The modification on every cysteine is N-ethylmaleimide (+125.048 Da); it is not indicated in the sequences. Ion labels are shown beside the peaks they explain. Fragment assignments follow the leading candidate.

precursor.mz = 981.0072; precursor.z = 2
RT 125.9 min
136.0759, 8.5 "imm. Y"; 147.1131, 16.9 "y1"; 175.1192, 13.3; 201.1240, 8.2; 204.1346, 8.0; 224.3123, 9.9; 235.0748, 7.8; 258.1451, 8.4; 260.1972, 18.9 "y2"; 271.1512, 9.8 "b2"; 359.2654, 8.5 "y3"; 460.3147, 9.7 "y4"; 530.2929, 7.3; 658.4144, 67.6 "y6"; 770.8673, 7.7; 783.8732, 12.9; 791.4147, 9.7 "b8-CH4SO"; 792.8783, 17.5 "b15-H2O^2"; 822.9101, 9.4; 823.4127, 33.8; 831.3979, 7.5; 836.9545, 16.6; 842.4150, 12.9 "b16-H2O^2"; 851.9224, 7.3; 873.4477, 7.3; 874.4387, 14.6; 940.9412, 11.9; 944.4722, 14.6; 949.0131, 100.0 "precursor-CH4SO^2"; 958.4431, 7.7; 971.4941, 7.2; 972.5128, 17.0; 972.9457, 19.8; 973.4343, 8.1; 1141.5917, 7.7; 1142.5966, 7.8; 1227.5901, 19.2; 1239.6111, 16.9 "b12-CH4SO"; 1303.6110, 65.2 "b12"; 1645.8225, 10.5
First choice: NRPVM(+15.99)SGPGLYDPTTVLK
Match probability: 90%
Modified residues: oxidation on M5; Molecular formula: C86H141N23O27S; Monoisotopic mass: 1960.0088 Da; Mass error: -4.6 ppm; Order not shown by the fragments: N1-R2, P3-D12, P13-T14

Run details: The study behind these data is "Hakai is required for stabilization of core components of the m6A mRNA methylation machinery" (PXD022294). Organism: Drosophila melanogaster. Experimental condition: strain: S2R+; material: cells; genotype: control knockdown (lacZ dsRNA). Enzymatic digestion was performed using trypsin. Instrument used: Q Exactive Plus. Fragmentation used: HCD.